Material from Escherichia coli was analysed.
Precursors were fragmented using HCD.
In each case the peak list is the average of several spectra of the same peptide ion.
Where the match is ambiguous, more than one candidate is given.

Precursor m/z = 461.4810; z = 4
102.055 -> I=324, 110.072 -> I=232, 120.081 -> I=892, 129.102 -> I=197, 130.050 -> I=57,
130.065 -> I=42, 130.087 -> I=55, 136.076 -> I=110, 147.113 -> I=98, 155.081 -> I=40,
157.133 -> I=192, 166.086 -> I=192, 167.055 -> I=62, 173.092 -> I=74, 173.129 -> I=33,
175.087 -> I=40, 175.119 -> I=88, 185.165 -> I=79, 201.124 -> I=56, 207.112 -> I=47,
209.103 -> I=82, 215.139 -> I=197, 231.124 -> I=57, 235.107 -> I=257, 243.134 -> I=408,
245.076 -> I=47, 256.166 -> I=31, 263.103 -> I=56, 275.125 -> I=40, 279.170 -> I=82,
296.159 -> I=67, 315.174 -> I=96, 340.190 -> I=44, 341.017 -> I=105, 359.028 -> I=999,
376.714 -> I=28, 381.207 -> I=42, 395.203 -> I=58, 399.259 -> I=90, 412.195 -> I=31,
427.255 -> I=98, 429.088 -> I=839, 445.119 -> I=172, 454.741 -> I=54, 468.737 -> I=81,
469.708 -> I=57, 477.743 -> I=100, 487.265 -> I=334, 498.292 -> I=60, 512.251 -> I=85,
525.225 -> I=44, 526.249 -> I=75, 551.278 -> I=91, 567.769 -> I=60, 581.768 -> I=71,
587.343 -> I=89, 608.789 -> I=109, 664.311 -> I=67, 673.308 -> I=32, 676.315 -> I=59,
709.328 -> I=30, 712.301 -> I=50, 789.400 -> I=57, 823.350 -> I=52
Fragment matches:
* 166.086 = y1+
* 279.170 = y2+
* 487.265 = y4+
* 376.714 = y6++
* 477.743 = y8++
* 551.278 = y9++
* 608.789 = y10++
* 673.308 = y11++
* 243.134 = b2+
* 427.255 = b4+
* 498.292 = b5+
* 468.737 = y8-H2O++
* 664.311 = y11-H2O++
* 296.159 = b3-H2O+
* 215.139 = a2+
* 399.259 = a4+
* 256.166 = internal-ALA
* 102.055 = immonium E
* 110.072 = immonium H
* 120.081 = immonium F
Rank 1: IEALAEDFSDKHHALF
Conf.: 0.99
Cleavages seen: 10 of 15
Source protein: Glutamine--fructose-6-phosphate aminotransferase [isomerizing] (glmS, P17169)
Organism: Escherichia coli